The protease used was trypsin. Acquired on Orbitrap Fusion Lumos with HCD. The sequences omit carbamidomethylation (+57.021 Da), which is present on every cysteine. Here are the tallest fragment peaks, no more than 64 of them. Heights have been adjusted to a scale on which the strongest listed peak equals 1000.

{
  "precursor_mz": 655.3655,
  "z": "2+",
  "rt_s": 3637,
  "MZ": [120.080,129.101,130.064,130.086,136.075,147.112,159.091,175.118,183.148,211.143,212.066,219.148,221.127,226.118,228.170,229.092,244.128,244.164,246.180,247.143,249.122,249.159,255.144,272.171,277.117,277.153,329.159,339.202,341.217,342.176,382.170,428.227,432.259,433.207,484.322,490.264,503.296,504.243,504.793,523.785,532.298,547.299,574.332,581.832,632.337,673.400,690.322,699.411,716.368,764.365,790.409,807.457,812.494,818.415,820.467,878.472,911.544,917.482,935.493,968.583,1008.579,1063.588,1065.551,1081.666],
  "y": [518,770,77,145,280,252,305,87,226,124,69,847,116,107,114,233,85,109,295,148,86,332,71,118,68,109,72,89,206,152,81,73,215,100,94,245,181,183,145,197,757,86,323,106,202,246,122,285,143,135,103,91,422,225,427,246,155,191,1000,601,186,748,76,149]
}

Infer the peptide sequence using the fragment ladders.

The precursor's neutral mass is 1308.716 Da, given m/z 655.3655 and charge 2+.

y series, read from the C-terminus, starting from water plus a proton (19.018):
y1 147.112: +128.094 = K
y2 246.180: +99.068 = V
y3 432.259: +186.079 = W
y4 503.296: +71.037 = A
y5 574.332: +71.036 = A
y6 673.400: +99.068 = V
y7 820.467: +147.067 = F
y8 935.493: +115.026 = D
y9 1063.588: +128.095 = K
What remains between the final y ion and the whole peptide (MH+)? 246.14 = a gap (could be F + V, in either order)

b ions, from the N-terminus, starting at a proton (1.007):
b2 247.143: +246.136 = a gap (could be F + V, in either order)
b4 490.264: +243.121 = a gap (could be D + K, or R + S, in either order)
b 878.472: +388.208 = a gap, left open
Step from the last b ion to MH+ less water: 413.24 = a gap, left open

Partial sequence: <246.136>KDFVAAWVK.

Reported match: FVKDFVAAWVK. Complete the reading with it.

246.136 Da is FV, whose residues add up to 246.137.
Its calculated mass is 1308.723 Da, and the precursor gives 1308.716.

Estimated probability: 0.99
Labelled peaks: 120.080 Imm-F, 129.101 y1-18, 130.086 y1-17, 147.112 y1, 159.091 Imm-W, 219.148 a2, 228.170 y2-18, 244.128 KD internal, 246.180 y2, 247.143 b2, 329.159 AAW internal, 428.227 VAAW internal, 432.259 y3, 433.207 DFVA internal, 490.264 b4, 503.296 y4, 532.298 y9^2+, 574.332 y5, 581.832 y10^2+, 673.400 y6, 790.409 b7-17, 820.467 y7, 878.472 b8, 917.482 y8-18, 935.493 y8, 1063.588 y9